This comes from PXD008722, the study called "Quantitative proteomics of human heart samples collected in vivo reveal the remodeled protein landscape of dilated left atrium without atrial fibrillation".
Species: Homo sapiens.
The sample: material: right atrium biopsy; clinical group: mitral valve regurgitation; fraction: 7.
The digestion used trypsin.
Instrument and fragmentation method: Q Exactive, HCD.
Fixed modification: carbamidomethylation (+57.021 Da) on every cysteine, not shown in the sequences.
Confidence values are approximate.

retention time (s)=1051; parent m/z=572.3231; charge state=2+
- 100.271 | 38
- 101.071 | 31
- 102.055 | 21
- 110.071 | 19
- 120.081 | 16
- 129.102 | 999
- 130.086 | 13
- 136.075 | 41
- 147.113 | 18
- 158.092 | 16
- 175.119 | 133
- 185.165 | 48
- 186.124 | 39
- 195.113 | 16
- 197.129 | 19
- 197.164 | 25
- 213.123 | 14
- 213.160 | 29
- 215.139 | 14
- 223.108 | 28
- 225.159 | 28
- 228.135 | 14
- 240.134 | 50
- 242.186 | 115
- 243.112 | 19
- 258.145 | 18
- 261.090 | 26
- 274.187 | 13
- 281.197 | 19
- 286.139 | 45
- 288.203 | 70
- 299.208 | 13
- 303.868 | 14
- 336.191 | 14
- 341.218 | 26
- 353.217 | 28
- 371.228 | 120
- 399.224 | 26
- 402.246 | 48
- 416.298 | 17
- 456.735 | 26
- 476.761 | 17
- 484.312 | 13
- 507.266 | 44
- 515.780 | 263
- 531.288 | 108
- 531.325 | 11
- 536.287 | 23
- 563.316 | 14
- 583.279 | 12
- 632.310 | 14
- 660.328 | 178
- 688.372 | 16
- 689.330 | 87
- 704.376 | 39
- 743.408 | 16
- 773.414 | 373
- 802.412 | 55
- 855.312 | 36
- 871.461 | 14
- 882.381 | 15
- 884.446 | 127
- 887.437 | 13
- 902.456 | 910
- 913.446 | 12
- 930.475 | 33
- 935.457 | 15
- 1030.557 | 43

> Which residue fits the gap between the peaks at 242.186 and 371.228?
A difference of 129.042 is observed; it matches glutamate (E), residue mass 129.043.

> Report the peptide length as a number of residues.
9 residues long.

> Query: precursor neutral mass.
That works out to 1142.632 Da: (m/z − 1.00728) × 2.

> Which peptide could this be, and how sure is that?
LKELEEQVR
Est. probability: 99%

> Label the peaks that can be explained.
101.071,immonium Q
102.055,immonium E
158.092,y1-17
175.119,y1
225.159,b2-17
228.135,int. QV
240.134,int. KE-18
242.186,b2
258.145,int. KE
274.187,y2
353.217,b3-18
371.228,b3
402.246,y3
484.312,b4
507.266,y8-17^2+
515.780,y8^2+
531.288,y4
563.316,parent-18^2+
660.328,y5
773.414,y6
884.446,y7-18
902.456,y7
1030.557,y8

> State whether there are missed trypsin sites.
1: after K2.

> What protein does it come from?
KN motif and ankyrin repeat domain-containing protein 1 (KANK1, Q14678), residues 274 to 282.